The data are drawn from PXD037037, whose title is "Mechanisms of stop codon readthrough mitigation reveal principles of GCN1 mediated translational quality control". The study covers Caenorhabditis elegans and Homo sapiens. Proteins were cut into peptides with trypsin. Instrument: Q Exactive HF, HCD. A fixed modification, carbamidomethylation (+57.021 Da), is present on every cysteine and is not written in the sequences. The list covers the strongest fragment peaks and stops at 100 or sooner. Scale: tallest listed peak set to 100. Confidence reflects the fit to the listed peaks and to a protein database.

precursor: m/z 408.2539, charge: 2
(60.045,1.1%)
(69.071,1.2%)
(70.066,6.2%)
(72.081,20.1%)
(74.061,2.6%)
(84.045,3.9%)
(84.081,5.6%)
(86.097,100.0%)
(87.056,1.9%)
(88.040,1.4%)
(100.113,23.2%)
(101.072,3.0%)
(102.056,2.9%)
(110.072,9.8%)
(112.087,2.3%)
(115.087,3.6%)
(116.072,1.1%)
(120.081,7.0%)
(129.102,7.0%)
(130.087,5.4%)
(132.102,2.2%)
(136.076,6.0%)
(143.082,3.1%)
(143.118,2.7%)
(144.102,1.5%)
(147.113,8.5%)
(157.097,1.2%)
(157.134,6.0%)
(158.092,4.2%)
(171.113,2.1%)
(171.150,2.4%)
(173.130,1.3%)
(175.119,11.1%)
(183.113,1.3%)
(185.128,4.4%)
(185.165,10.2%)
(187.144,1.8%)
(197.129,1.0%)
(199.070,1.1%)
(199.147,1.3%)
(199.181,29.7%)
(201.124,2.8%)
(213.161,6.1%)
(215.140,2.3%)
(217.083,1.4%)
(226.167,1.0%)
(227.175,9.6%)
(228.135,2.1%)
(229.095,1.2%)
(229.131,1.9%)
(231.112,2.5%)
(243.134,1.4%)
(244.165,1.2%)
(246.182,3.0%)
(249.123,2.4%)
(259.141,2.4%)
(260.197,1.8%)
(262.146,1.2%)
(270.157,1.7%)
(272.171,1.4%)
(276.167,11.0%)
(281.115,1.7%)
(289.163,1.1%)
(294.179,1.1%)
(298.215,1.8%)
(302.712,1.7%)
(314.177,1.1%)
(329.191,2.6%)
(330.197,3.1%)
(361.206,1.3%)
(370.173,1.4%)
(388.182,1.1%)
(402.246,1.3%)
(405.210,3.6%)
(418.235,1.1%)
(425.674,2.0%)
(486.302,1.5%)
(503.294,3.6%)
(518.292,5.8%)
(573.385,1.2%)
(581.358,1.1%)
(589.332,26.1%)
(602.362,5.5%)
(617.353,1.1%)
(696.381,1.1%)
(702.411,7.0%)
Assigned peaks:
y1 +R: 175.119
y2 +T: 276.167
y3 +E: 405.210
y4 +L: 518.292
y5 +A: 589.332
y6 +L: 702.411
b2 +LL: 227.175
b3 +A: 298.215
y1-NH3: 158.092
y2-NH3: 259.141
y3-NH3: 388.182
a2: 199.181
LA-CO internal: 157.134
LA internal: 185.128
LE-CO internal: 215.140
LE internal: 243.134
imm. T: 74.061
imm. E-H2O: 84.045
imm. L/I: 86.097
imm. E: 102.056
imm. R-NH3: 112.087
Candidates:
1. LLALETR (prob. 0.99)
Elemental formula: C36H66N10O11
Calculated mass: 814.4913 Da
Mass error: +2.4 ppm
Cleavages seen: 6 of 6
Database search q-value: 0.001
Protein: Mitochondrial proton/calcium exchanger protein (letm-1, Q9XVM0)
Taxon: Caenorhabditis elegans
Neutral mass: 814.493 Da